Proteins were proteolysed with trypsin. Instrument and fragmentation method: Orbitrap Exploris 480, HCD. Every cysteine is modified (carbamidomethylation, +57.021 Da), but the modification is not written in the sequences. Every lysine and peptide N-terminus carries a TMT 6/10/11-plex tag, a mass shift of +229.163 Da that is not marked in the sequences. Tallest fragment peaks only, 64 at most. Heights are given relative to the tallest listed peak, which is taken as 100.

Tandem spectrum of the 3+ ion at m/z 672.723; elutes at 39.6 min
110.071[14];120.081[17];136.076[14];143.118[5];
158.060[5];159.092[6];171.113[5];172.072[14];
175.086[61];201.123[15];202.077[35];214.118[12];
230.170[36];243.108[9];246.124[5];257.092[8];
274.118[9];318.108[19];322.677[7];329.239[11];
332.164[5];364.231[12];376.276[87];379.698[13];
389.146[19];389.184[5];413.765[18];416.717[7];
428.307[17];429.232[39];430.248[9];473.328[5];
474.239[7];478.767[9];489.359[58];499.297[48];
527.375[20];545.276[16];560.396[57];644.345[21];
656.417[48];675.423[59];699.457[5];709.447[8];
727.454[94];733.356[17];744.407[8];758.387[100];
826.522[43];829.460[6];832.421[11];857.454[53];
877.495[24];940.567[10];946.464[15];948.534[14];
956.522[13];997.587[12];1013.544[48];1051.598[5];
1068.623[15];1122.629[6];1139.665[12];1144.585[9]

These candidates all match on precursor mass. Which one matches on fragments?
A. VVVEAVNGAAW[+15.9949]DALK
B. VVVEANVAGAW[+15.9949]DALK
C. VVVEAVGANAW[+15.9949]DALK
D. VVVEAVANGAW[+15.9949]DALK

Best fit: A
The b and y ion matches total 16 for A, 14 for B, 14 for C and 14 for D.

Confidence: 0.90
Labelled peaks: 143.118 = int AV-CO, 159.092 = Imm-W, 171.113 = int AV, 172.072 = int NG, 214.118 = int VN, 230.170 = intact tag, 243.108 = int NGA, 246.124 = int AW[+15.9949]-CO, 274.118 = int AW[+15.9949], 318.108 = int W[+15.9949]D, 329.239 = b1, 376.276 = y1, 389.146 = int AW[+15.9949]D, 428.307 = b2, 430.248 = y5-H2O^2, 489.359 = y2, 527.375 = b3, 560.396 = y3, 656.417 = b4, 675.423 = y4, 699.457 = a5, 709.447 = b5-H2O, 727.454 = b5, 826.522 = b6, 877.495 = y5, 940.567 = b7, 948.534 = y6, 997.587 = b8, 1051.598 = b9-NH3, 1068.623 = b9, 1122.629 = b10-NH3, 1139.665 = b10